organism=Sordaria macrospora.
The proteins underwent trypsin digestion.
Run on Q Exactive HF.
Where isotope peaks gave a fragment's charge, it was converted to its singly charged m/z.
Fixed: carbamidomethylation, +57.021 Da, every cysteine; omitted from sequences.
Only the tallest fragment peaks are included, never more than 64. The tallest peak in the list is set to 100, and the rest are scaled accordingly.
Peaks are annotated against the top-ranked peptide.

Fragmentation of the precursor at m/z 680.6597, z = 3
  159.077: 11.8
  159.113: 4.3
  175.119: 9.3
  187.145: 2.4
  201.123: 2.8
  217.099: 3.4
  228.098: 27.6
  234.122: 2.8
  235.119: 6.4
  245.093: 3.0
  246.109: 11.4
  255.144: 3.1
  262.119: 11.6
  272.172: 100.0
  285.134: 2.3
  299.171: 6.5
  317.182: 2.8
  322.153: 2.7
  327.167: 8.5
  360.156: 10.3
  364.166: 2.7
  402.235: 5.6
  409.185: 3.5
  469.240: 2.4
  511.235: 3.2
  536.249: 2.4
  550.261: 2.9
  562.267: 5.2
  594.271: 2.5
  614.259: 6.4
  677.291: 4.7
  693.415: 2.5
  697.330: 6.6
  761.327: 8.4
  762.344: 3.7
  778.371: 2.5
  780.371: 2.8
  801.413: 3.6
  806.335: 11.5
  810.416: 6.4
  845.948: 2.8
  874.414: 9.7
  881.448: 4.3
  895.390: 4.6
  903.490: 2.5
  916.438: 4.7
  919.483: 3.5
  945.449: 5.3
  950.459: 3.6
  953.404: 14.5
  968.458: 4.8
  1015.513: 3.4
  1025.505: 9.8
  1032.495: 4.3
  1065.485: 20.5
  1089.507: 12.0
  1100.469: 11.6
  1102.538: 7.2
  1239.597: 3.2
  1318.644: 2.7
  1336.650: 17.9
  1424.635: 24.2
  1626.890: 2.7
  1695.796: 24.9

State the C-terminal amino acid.
Arginine (R).

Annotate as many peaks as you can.
m/z 159.077: b2
m/z 175.119: y1
m/z 228.098: b3-18
m/z 235.119: internal-PH
m/z 246.109: b3
m/z 255.144: y2-17
m/z 272.172: y2
m/z 322.153: internal-PHS
m/z 327.167: b4-18
m/z 360.156: internal-PFD
m/z 536.249: internal-PHSVD
m/z 594.271: internal-PFDPH
m/z 801.413: y7
m/z 916.438: y8
m/z 968.458: y18-17^2
m/z 1015.513: y9
m/z 1102.538: y10
m/z 1239.597: y11
m/z 1318.644: y12-18
m/z 1336.650: y12
m/z 1695.796: y15

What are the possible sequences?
{"SASVPFDPHSVDLETADPR": 0.99}

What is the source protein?
Uncharacterized protein (SMACR_07313, A0A8S8ZIM2), residues 9 to 27.

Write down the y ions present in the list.
y1, y2, y7, y8, y9, y10, y11, y12 and y15.